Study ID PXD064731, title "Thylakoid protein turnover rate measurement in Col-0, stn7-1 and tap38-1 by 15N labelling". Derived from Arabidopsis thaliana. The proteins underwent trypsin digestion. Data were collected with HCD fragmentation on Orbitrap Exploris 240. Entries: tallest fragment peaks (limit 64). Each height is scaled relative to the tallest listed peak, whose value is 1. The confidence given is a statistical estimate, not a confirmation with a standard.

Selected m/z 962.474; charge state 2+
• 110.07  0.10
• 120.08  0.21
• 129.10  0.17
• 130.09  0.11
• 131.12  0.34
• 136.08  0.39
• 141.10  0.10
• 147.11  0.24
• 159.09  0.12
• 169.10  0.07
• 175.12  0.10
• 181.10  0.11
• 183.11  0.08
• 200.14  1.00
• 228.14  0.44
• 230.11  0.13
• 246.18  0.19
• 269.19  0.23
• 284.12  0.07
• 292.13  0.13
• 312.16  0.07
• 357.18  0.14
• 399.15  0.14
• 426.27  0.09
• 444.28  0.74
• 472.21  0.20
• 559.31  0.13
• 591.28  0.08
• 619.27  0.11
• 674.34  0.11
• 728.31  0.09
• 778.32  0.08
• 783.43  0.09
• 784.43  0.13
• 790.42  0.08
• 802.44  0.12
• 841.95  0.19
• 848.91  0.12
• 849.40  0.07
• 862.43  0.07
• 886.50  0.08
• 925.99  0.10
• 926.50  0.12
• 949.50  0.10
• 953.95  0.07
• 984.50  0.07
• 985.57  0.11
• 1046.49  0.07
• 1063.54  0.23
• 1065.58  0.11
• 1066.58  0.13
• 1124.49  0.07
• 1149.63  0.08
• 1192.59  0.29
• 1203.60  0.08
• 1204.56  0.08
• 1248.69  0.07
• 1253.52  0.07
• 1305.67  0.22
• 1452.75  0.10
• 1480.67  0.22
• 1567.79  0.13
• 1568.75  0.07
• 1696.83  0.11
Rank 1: NIEDFLENFKDDPTVK
Assignment confidence: 0.99
Not ruled out: n/a
PTMs: none | Chemical formula: C86H130N20O30 | Neutral mass: 1922.933 Da | Order not fixed by the main ion series: N1-I2, P13-T14
Ions assigned: imm. F at 120.08, y1-H2O at 129.10, y1-NH3 at 130.09, y1 at 147.11, a2 at 200.14, b2 at 228.14, y2 at 246.18, b3 at 357.18, y4-H2O at 426.27, y4 at 444.28, b4 at 472.21, y5 at 559.31, a5 at 591.28, b5 at 619.27, y6 at 674.34, y7-H2O at 784.43, y7 at 802.44, y14++ at 848.91, y8 at 949.50, y9 at 1063.54, y10 at 1192.59, y11 at 1305.67, y12 at 1452.75, b12 at 1480.67, y14 at 1696.83